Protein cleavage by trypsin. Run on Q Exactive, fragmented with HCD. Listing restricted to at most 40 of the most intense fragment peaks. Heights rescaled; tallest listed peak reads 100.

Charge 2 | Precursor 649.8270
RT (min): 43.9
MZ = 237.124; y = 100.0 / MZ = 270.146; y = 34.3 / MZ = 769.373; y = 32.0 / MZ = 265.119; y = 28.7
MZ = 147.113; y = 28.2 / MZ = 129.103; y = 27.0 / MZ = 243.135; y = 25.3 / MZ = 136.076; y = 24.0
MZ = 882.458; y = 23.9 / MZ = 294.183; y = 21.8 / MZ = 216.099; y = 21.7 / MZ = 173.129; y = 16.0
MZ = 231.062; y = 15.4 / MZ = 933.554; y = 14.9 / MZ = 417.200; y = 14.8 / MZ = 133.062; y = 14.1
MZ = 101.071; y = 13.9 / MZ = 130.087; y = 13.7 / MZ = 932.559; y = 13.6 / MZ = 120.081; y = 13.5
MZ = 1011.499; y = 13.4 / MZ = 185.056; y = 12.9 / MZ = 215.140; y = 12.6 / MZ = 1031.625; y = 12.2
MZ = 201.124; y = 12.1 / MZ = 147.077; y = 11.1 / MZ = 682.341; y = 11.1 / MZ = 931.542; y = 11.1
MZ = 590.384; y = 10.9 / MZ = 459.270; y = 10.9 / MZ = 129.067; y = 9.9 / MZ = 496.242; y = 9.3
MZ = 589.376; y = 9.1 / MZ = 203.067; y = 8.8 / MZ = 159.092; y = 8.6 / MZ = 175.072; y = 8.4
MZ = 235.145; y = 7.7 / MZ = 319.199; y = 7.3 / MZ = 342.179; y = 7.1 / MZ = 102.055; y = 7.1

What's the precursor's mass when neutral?
Applying (m/z − 1.00728) × 2 yields 1297.639 Da.

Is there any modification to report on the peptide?
No reportable modification.

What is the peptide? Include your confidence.
SSLEISSVSDFK
Assignment confidence: 99%

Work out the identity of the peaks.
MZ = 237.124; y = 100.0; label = unknown / MZ = 270.146; y = 34.3; label = b3-H2O / MZ = 769.373; y = 32.0; label = y7 / MZ = 265.119; y = 28.7; label = unknown
MZ = 147.113; y = 28.2; label = y1 / MZ = 129.103; y = 27.0; label = y1-H2O / MZ = 243.135; y = 25.3; label = unknown / MZ = 136.076; y = 24.0; label = unknown
MZ = 882.458; y = 23.9; label = y8 / MZ = 294.183; y = 21.8; label = y2 / MZ = 216.099; y = 21.7; label = unknown / MZ = 173.129; y = 16.0; label = unknown
MZ = 231.062; y = 15.4; label = unknown / MZ = 933.554; y = 14.9; label = unknown / MZ = 417.200; y = 14.8; label = b4 / MZ = 133.062; y = 14.1; label = unknown
MZ = 101.071; y = 13.9; label = unknown / MZ = 130.087; y = 13.7; label = y1-NH3 / MZ = 932.559; y = 13.6; label = unknown / MZ = 120.081; y = 13.5; label = immonium F
MZ = 1011.499; y = 13.4; label = y9 / MZ = 185.056; y = 12.9; label = unknown / MZ = 215.140; y = 12.6; label = unknown / MZ = 1031.625; y = 12.2; label = unknown
MZ = 201.124; y = 12.1; label = unknown / MZ = 147.077; y = 11.1; label = a2 / MZ = 682.341; y = 11.1; label = y6 / MZ = 931.542; y = 11.1; label = unknown
MZ = 590.384; y = 10.9; label = unknown / MZ = 459.270; y = 10.9; label = unknown / MZ = 129.067; y = 9.9; label = unknown / MZ = 496.242; y = 9.3; label = y4
MZ = 589.376; y = 9.1; label = unknown / MZ = 203.067; y = 8.8; label = unknown / MZ = 159.092; y = 8.6; label = unknown / MZ = 175.072; y = 8.4; label = b2
MZ = 235.145; y = 7.7; label = unknown / MZ = 319.199; y = 7.3; label = unknown / MZ = 342.179; y = 7.1; label = unknown / MZ = 102.055; y = 7.1; label = immonium E

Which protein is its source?
(thale cress) hypothetical protein (AT9943_LOCUS11069, A0A7G2EQ97, Arabidopsis thaliana), residues 852 to 863 (other genes whose proteins hold it: 2).

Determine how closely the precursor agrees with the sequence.
Computed m/z 649.8274, giving -0.5 ppm error.

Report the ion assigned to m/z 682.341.
The ion y6 gives the peak at m/z 682.341; it corresponds to the last 6 residues (SVSDFK), charge 1+.

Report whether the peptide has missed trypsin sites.
It has none.